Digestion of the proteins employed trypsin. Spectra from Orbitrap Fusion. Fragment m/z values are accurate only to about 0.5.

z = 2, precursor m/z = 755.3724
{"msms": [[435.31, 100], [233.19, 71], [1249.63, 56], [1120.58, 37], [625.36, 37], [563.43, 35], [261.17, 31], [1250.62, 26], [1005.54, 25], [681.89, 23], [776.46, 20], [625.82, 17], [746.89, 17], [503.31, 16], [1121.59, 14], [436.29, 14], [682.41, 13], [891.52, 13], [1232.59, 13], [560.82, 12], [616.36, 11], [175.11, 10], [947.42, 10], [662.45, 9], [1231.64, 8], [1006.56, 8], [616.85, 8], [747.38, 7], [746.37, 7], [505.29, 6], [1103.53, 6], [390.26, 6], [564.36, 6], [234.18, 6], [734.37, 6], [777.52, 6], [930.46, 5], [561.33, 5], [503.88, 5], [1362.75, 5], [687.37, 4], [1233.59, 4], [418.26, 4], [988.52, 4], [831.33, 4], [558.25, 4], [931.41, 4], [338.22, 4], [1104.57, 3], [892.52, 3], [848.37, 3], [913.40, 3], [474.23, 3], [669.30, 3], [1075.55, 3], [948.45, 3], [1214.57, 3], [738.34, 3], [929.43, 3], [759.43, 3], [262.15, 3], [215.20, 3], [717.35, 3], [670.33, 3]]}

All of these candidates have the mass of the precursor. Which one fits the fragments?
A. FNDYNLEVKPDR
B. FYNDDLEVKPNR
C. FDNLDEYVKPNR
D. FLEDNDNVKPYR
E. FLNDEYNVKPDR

D
Matched b and y ion counts: 4 for A, 3 for B, 5 for C, 22 for D and 7 for E.

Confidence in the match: 99%
Peak annotations:
m/z 175.11: y1
m/z 338.22: y2
m/z 435.31: y3
m/z 563.43: y4
m/z 662.45: y5
m/z 776.46: y6
m/z 891.52: y7
m/z 1005.54: y8
m/z 503.31: y8^2
m/z 1120.58: y9
m/z 560.82: y9^2
m/z 1249.63: y10
m/z 625.36: y10^2
m/z 1362.75: y11
m/z 681.89: y11^2
m/z 261.17: b2
m/z 390.26: b3
m/z 505.29: b4
m/z 734.37: b6
m/z 848.37: b7
m/z 947.42: b8
m/z 1075.55: b9
m/z 418.26: y3-17
m/z 759.43: y6-17
m/z 988.52: y8-17
m/z 1103.53: y9-17
m/z 1231.64: y10-18
m/z 1232.59: y10-17
m/z 616.36: y10-18^2
m/z 717.35: b6-17
m/z 831.33: b7-17
m/z 929.43: b8-18
m/z 930.46: b8-17
m/z 233.19: a2
m/z 746.37: parent-18^2
m/z 436.29: y3+i
m/z 564.36: y4+i
m/z 777.52: y6+i
m/z 892.52: y7+i
m/z 931.41: b8-17+i
m/z 948.45: b8+i
m/z 1006.56: y8+i
m/z 1104.57: y9-17+i
m/z 1121.59: y9+i
m/z 1233.59: y10-17+i
m/z 1250.62: y10+i